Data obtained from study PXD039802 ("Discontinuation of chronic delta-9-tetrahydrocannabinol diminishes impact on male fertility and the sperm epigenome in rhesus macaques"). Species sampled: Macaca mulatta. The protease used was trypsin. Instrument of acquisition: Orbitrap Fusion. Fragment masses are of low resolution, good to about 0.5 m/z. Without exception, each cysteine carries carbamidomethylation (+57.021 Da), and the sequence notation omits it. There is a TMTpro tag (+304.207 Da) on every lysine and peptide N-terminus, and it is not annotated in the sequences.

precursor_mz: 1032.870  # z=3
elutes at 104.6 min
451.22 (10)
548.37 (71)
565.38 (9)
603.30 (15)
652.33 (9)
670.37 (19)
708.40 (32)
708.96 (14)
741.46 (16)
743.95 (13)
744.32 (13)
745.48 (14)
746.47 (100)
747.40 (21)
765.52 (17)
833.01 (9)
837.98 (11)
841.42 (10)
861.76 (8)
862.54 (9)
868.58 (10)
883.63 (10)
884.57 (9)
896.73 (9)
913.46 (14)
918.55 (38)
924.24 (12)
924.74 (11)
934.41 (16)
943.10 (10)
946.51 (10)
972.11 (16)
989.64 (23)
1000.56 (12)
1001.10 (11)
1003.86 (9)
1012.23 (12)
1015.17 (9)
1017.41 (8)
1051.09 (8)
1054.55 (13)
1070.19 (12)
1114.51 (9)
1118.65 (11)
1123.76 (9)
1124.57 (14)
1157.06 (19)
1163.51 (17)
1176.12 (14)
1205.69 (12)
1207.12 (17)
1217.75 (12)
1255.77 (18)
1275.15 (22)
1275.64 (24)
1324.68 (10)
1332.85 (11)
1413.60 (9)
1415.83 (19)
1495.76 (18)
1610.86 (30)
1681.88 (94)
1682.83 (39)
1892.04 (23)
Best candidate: FLSITTSYDYDAPISEAGDPTPK
Confidence in the match: confident, 99%
Molecular formula: C128[13C]14H216N26[15N]4O46; Calculated monoisotopic mass: 3095.5836 Da; Intensity explained: 59%; Bonds covered: 15 of 22; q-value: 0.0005; Source protein: Beta-galactosidase-1-like protein (GLB1L, G7N8Z4); Taxon: Macaca mulatta; Neutral mass: 3095.588 Da
Fragment ions:
mz,ion
451.22,y1
548.37,y2
746.47,y4
918.55,y6
989.64,y7
1118.65,y8
1205.69,y9
1415.83,y11
708.40,y11^2
743.95,y12^2
565.38,b2
652.33,b3
765.52,b4
1217.75,b8
1332.85,b9
1495.76,b10
1610.86,b11
1681.88,b12
841.42,b12^2
1892.04,b14
946.51,b14^2
1176.12,b19^2
1275.15,b21^2
1054.55,b16^2 or b7
747.40,y4 M+1
1682.83,b12 M+1